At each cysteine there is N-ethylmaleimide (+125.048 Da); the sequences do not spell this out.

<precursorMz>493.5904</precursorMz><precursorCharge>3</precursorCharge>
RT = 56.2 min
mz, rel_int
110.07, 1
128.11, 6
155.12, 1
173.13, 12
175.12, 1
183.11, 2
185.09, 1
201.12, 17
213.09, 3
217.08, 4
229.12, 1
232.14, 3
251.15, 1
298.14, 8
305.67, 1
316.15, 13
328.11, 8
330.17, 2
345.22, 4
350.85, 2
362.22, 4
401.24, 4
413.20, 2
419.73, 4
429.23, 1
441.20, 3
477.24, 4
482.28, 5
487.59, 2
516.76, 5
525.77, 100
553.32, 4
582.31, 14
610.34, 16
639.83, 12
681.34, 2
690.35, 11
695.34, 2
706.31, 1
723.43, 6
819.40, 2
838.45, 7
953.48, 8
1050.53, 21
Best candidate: VTDLPDDLGAHLGR
Conf.: very strong
Lower-ranked matches: none found
PTMs: none | Formula: C63H103N19O22 | Calculated monoisotopic mass: 1477.7525 Da | Explained intensity: 95% | Bond coverage: 13 of 13 | Precursor neutral mass: 1477.749 Da | Order not shown by the fragments: none
What each peak is:
| m/z | ion |
|---|---|
| 175.12 | y1 |
| 232.14 | y2 |
| 345.22 | y3 |
| 482.28 | y4 |
| 553.32 | y5 |
| 610.34 | y6 |
| 305.67 | y6++ |
| 723.43 | y7 |
| 362.22 | y7++ |
| 838.45 | y8 |
| 419.73 | y8++ |
| 953.48 | y9 |
| 477.24 | y9++ |
| 1050.53 | y10 |
| 525.77 | y10++ |
| 582.31 | y11++ |
| 639.83 | y12++ |
| 690.35 | y13++ |
| 201.12 | b2 |
| 316.15 | b3 |
| 429.23 | b4 |
| 516.76 | y10-H2O++ |
| 681.34 | y13-H2O++ |
| 183.11 | b2-H2O |
| 298.14 | b3-H2O |
| 173.13 | a2 |
| 401.24 | a4 |
| 487.59 | parent-H2O+++ |
| 185.09 | internal-PD-CO |
| 213.09 | internal-PD |
| 217.08 | internal-TD |
| 229.12 | internal-DL |
| 251.15 | internal-HL |
| 328.11 | internal-PDD |
| 330.17 | internal-TDL |
| 441.20 | internal-DLPD |
| 110.07 | immonium H |

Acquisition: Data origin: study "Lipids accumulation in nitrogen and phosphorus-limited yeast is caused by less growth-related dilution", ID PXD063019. Species listed for the study: Yarrowia lipolytica and Rhodotorula toruloides. Proteolytic enzyme: trypsin. Ions fragmented via HCD.